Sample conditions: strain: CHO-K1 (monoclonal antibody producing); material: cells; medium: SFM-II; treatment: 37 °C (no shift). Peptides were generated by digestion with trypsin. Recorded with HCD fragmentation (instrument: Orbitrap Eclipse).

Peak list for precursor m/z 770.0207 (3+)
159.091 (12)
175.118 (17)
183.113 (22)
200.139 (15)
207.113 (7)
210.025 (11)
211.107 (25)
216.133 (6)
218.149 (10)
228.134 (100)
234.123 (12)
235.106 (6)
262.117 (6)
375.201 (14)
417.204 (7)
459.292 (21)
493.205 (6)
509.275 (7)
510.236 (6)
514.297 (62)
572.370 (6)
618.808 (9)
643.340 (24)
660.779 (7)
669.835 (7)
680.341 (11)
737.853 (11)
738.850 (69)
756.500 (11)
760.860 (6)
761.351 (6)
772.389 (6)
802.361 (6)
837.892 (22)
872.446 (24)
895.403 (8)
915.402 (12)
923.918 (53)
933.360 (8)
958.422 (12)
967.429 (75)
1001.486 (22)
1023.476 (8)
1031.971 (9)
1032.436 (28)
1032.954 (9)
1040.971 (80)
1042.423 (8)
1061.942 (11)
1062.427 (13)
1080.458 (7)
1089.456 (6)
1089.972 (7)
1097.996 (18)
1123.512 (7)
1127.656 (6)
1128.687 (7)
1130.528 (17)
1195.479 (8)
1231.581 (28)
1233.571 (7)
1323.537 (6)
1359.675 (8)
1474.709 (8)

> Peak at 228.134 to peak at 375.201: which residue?
Between the peaks lies a gap of 147.067, matching phenylalanine (F), for which the residue mass is 147.068.

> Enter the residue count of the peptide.
Its length is 20 residues.

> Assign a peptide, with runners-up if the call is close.
- LNFSGDAEDKTEETQEPLER (0.99)

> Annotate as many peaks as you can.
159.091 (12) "unknown"
175.118 (17) "y1"
183.113 (22) "unknown"
200.139 (15) "a2"
207.113 (7) "internal-FS-CO"
210.025 (11) "unknown"
211.107 (25) "b2-NH3"
216.133 (6) "unknown"
218.149 (10) "unknown"
228.134 (100) "b2"
234.123 (12) "internal-NF-CO"
235.106 (6) "internal-FS"
262.117 (6) "internal-NF"
375.201 (14) "b3"
417.204 (7) "unknown"
459.292 (21) "unknown"
493.205 (6) "unknown"
509.275 (7) "unknown"
510.236 (6) "unknown"
514.297 (62) "y4"
572.370 (6) "unknown"
618.808 (9) "unknown"
643.340 (24) "y5"
660.779 (7) "unknown"
669.835 (7) "unknown"
680.341 (11) "y11²⁺"
737.853 (11) "y12²⁺"
738.850 (69) "unknown"
756.500 (11) "unknown"
760.860 (6) "unknown"
761.351 (6) "unknown"
772.389 (6) "unknown"
802.361 (6) "unknown"
837.892 (22) "y14²⁺"
872.446 (24) "y7"
895.403 (8) "y15²⁺"
915.402 (12) "y16-NH3²⁺"
923.918 (53) "y16²⁺"
933.360 (8) "unknown"
958.422 (12) "y17-H2O²⁺"
967.429 (75) "y17²⁺"
1001.486 (22) "y8"
1023.476 (8) "unknown"
1031.971 (9) "y18-H2O²⁺"
1032.436 (28) "unknown"
1032.954 (9) "unknown"
1040.971 (80) "y18²⁺"
1042.423 (8) "unknown"
1061.942 (11) "unknown"
1062.427 (13) "unknown"
1080.458 (7) "unknown"
1089.456 (6) "unknown"
1089.972 (7) "unknown"
1097.996 (18) "y19²⁺"
1123.512 (7) "unknown"
1127.656 (6) "unknown"
1128.687 (7) "unknown"
1130.528 (17) "y9"
1195.479 (8) "unknown"
1231.581 (28) "y10"
1233.571 (7) "unknown"
1323.537 (6) "unknown"
1359.675 (8) "y11"
1474.709 (8) "y12"